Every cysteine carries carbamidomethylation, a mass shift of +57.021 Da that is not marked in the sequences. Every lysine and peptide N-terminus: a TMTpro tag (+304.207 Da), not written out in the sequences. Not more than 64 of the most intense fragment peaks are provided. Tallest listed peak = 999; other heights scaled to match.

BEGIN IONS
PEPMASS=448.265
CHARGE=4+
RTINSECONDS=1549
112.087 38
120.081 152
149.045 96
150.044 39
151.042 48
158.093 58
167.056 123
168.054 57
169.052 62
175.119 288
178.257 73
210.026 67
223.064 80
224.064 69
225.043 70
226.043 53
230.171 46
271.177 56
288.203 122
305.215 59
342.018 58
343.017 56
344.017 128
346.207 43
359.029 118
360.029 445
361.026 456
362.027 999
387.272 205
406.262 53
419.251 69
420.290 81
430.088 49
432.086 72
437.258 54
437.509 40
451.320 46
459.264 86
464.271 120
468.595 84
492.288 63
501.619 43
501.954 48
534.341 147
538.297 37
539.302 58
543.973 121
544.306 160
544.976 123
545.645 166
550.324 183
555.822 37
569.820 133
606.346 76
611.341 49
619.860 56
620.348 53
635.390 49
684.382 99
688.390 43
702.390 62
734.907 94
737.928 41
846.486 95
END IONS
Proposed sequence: TERPRPNTFVIR - secure
Modifications: only the fixed ones | Monoisotopic mass: 1789.0283 Da | Bonds covered: 9 of 11 | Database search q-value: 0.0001 | Organism: Mus musculus
Fragment assignments:
175.119: y1
387.272: y3
550.324: y9^2
120.081: imm F
534.341: y4
569.820: b7-17^2
288.203: y2
464.271: b5-17^2
684.382: y11-17^2
846.486: y7
468.595: b9^3
419.251: y10^3
702.390: b9^2
305.215: intact tag
158.093: y1-17
539.302: int ERPR
271.177: y2-17
406.262: b1
620.348: b8-17^2
635.390: y5
501.954: b10^3 M+1
501.619: b10^3
346.207: b3^2
112.087: imm R-17

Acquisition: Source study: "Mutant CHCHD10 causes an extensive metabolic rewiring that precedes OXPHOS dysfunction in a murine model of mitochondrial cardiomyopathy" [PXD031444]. The sample was obtained from Mus musculus. Conditions of this sample: material: heart. The peptides result from digestion with trypsin. Instrument used: Orbitrap Fusion Lumos. Fragmentation used: HCD.